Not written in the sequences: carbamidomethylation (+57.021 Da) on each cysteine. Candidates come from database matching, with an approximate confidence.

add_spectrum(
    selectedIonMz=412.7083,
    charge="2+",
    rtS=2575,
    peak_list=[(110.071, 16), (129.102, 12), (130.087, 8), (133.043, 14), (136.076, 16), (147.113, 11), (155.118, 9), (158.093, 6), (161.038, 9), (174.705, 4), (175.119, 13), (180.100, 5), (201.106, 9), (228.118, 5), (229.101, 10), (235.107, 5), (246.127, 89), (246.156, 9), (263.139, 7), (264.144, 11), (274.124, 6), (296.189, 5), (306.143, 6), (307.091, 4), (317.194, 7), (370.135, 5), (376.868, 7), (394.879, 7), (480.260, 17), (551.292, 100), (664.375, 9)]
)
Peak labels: {"y1": 175.119, "y2": 246.156, "y3": 317.194, "y4": 480.260, "y5": 551.292, "y6": 664.375, "b2": 274.124, "y1-NH3": 158.093, "a1": 133.043, "a2": 246.127, "int AY": 235.107, "int AYA": 306.143, "imm Y": 136.076}
Matches:
1) CIAYAAR	near certain
Modifications: only the fixed ones; Formula: C35H57N11O10S; Bond coverage: 6 of 6; From protein: Probable electron transfer flavoprotein-ubiquinone oxidoreductase, mitochondrial (CIR2, Q08822); Residues: 355-361; Residues the ladder does not order: none

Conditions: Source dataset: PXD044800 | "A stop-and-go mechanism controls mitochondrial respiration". Taxon: Saccharomyces cerevisiae. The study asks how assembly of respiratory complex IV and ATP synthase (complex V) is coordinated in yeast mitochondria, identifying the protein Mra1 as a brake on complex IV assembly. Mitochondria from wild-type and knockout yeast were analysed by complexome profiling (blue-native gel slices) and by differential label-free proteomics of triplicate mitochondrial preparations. Digested with trypsin. Instrument of acquisition: Orbitrap Exploris 480.